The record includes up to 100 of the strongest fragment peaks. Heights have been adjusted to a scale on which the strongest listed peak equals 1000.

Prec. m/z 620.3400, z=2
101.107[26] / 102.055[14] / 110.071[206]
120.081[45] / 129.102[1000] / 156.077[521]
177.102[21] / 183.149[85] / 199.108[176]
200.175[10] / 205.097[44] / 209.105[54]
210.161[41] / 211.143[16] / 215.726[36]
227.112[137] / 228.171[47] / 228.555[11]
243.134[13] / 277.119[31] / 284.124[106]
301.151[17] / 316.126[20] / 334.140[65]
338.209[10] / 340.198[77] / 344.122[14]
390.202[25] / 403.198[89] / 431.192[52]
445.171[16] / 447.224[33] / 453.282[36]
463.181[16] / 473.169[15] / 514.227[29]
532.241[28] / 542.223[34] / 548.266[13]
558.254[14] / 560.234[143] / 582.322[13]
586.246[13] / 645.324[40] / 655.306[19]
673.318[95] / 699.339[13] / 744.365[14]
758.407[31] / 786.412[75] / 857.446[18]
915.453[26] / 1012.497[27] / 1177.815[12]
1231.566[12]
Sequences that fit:
1. KVPEGFEILAH, confident, 99%
Modified residues: none
Formula: C58H90N14O16
Precursor error: -0.4 ppm
Matched intensity: 49%
Order not shown by the fragments: K1-V2, G5-F6
Fragment assignments: {"101.107": "a1", "102.055": "imm E", "110.071": "imm H", "120.081": "imm F", "156.077": "y1", "200.175": "a2", "210.161": "b2-18", "211.143": "b2-17", "227.112": "y2", "228.171": "b2", "284.124": "internal PEG", "316.126": "internal EGF-18", "334.140": "internal EGF", "340.198": "y3", "390.202": "internal FEI", "431.192": "internal PEGF", "447.224": "internal GFEI", "453.282": "y4", "463.181": "internal EGFE", "560.234": "internal PEGFE", "582.322": "y5", "673.318": "internal PEGFEI", "786.412": "y7", "915.453": "y8", "1012.497": "y9"}

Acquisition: The biological material was derived from Methanocaldococcus jannaschii. Experimental condition: material: purified recombinant glutamine amidotransferase, in-gel tryptic peptides; genotype: D110N substitution. Digestion of the proteins employed trypsin. These spectra were measured on Q Exactive HF.